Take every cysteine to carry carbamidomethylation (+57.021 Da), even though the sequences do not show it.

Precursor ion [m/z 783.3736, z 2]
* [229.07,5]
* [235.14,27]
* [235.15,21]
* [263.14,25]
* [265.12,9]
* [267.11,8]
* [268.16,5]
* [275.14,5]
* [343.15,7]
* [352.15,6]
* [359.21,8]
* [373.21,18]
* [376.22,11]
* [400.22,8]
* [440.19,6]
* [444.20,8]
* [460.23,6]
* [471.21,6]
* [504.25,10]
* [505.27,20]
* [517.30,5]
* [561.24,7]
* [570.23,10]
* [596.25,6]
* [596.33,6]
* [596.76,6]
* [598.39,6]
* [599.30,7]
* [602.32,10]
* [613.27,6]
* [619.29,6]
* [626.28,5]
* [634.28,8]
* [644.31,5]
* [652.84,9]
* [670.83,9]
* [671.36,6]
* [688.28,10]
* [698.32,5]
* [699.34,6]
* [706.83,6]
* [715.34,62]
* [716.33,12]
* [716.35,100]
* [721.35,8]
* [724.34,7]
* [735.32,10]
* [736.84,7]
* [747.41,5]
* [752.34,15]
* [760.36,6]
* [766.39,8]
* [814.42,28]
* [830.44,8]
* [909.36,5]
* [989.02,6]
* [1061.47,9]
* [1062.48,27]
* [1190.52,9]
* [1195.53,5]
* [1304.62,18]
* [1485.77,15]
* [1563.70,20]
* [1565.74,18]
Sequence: YVLESCVPNMPEK - high
Chemical formula: C68H108N16O22S2
Calculated monoisotopic mass: 1564.7266 Da
Share of listed intensity explained: 37%
Backbone bonds with an ion: 7 of 12
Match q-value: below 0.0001
Source protein: Squalene epoxidase erg1 (erg1, Q9C1W3)
Organism: Schizosaccharomyces pombe
Measured neutral mass: 1564.733 Da
Order not fixed by the main ion series: Y1-V2, S5-C6, P8-N9, P11-K13
Peak annotations:
373.21  y3
504.25  y4
715.34  y6
814.42  y7
1061.47  y9
1190.52  y10
263.14  b2
376.22  b3
505.27  b4
752.34  b6
1062.48  b9
698.32  y6-NH3
235.14  a2
1565.74  p

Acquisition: Biological source: Schizosaccharomyces pombe 927. The protease used was trypsin. Spectra were acquired on timsTOF Pro.